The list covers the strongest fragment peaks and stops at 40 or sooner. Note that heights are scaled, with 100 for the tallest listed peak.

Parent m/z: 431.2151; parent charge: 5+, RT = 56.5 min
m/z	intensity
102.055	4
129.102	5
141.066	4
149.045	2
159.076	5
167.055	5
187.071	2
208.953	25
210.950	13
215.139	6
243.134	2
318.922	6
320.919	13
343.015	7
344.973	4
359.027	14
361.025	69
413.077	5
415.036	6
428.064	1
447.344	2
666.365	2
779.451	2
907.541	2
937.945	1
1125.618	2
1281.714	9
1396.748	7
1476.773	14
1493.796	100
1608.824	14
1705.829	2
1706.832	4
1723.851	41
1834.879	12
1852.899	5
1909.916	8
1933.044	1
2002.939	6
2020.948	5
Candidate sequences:
1) LEGEDDPDRSMKLSFRTR, firm, 99%
Modified residues: none | Elemental formula: C89H146N28O32S | Precursor mass error: +0.6 ppm | Explained intensity: 56% | Backbone bonds with an ion: 11 of 17 | Organism: Mus musculus | Stretches of unproven order: L1-E2, S10-M11, S14-R18
Peak assignments:
102.055	4	imm. E
129.102	5	unassigned
141.066	4	unassigned
149.045	2	unassigned
159.076	5	EG-CO internal
167.055	5	unassigned
187.071	2	EG internal
208.953	25	unassigned
210.950	13	unassigned
215.139	6	a2
243.134	2	b2
318.922	6	unassigned
320.919	13	unassigned
343.015	7	unassigned
344.973	4	unassigned
359.027	14	unassigned
361.025	69	unassigned
413.077	5	unassigned
415.036	6	unassigned
428.064	1	unassigned
447.344	2	unassigned
666.365	2	y5
779.451	2	y6
907.541	2	y7
937.945	1	unassigned
1125.618	2	y9
1281.714	9	y10
1396.748	7	y11
1476.773	14	y12-NH3
1493.796	100	y12
1608.824	14	y13
1705.829	2	y14-H2O
1706.832	4	y14-NH3
1723.851	41	y14
1834.879	12	y15-H2O
1852.899	5	y15
1909.916	8	y16
1933.044	1	unassigned
2002.939	6	unassigned
2020.948	5	y17-H2O

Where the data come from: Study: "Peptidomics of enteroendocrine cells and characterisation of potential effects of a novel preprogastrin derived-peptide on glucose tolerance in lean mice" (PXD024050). The sample comes from Mus musculus. Digestion protocol: none (no protease). The instrument was Q Exactive.